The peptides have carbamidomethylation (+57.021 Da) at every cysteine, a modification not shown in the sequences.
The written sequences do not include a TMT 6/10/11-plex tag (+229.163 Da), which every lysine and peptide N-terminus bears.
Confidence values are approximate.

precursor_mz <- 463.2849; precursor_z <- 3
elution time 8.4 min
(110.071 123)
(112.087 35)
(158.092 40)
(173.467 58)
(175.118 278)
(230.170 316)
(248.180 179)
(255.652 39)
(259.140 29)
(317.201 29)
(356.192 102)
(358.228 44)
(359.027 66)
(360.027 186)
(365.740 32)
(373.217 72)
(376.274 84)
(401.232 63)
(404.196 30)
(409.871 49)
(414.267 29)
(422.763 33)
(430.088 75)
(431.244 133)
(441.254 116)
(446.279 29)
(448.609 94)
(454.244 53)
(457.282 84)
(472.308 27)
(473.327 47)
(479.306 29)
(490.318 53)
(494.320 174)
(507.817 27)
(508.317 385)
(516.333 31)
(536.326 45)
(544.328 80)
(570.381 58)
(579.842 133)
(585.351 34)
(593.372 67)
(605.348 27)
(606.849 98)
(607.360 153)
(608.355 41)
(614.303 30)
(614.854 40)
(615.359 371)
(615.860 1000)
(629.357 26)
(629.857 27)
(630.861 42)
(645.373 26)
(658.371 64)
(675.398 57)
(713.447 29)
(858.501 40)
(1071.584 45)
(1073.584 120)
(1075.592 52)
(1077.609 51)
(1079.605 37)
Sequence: SNINKPTR (99%)
Mods: only the fixed ones
Molecular formula: C54[13C]8H108N16[15N]2O17
Calculated monoisotopic mass: 1386.8349 Da
Error: -1.5 ppm
Protein: Methyltransferase domain-containing protein (CTHT_0068510, G0SH32)
Species: Chaetomium thermophilum
Stretches of unproven order: P6-T7
Ion assignments: imm. R-NH3 (112.087), y(1)-NH3 (158.092), y(1) (175.118), whole tag (230.170), y(2)-NH3 (259.140), b(1) (317.201), y(3)-NH3 (356.192), y(4)++ (365.740), y(3) (373.217), y(5)++ (422.763), b(2) (431.244), p-H2O+++ (457.282), y(6)++ (479.306), b(5)++ (508.317), a(3) (516.333), y(7)++ (536.326), b(3) (544.328), b(4) (658.371), y(4)-NH3 (713.447)

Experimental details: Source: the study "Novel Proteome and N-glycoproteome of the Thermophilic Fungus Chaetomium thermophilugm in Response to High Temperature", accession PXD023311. Sampled organism(s): Thermochaetoides thermophila. The sample: strain: CGMCC 3.17990; material: mycelium; medium: CCM medium; time: 3 days growth; temperature: 30, 50 and 55 °C mixed in one TMT set; fraction: 10. The enzyme used for digestion was trypsin. Fragmentation by HCD; spectra measured on Q Exactive Plus.